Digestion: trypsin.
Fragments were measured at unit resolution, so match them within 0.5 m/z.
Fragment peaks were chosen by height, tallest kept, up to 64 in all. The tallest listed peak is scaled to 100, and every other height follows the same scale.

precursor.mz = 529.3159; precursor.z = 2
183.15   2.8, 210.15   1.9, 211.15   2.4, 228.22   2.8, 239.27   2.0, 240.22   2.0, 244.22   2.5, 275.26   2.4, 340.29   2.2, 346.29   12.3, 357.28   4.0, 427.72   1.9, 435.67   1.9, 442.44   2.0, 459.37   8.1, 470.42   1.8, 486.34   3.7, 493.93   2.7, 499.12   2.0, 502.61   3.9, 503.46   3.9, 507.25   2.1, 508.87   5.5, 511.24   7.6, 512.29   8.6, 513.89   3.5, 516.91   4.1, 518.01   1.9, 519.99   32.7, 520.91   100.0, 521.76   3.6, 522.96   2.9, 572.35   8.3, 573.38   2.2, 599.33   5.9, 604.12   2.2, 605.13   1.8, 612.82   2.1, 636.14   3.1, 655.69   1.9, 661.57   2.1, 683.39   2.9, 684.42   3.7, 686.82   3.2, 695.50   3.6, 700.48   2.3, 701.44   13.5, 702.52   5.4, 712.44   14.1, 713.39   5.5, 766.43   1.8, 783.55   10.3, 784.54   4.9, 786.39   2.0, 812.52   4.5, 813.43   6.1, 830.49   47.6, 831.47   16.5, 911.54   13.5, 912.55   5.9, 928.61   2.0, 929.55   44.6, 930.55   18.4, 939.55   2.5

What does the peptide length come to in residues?
A total of 9 residues.

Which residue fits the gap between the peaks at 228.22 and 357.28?
A difference of 129.06 is observed; it matches glutamate (E), residue mass 129.04.

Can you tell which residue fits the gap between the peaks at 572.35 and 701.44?
Peak-to-peak difference 129.09; matches glutamate (E), residue mass 129.04.

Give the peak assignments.
275.26 = y2 +QK | 346.29 = y3 +A | 459.37 = y4 +L | 572.35 = y5 +L | 701.44 = y6 +E | 830.49 = y7 +E | 929.55 = y8 +V | 228.22 = b2 +KV | 357.28 = b3 +E | 486.34 = b4 +E | 599.33 = b5 +L | 712.44 = b6 +L | 783.55 = b7 +A | 911.54 = b8 +Q | 683.39 = y6-18 | 812.52 = y7-18 | 813.43 = y7-17 | 210.15 = b2-18 | 211.15 = b2-17 | 340.29 = b3-17 | 695.50 = b6-17 | 766.43 = b7-17 | 519.99 = precursor-18^2+ | 573.38 = y5 M+1 | 702.52 = y6 M+1 | 713.39 = b6 M+1 | 784.54 = b7 M+1 | 831.47 = y7 M+1 | 930.55 = y8 M+1

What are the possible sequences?
KVEELLAQK
Assignment confidence: 0.99

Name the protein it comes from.
Annexin (CGI_10019493, K1RTF1), residues 186 to 194; the same sequence is also encoded elsewhere (other genes: 2).

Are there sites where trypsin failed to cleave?
No cut occurred after K1, so the count is 1.

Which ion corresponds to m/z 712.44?
The signal at m/z 712.44 corresponds to b6, namely the first 6 residues (KVEELL), charge 1+.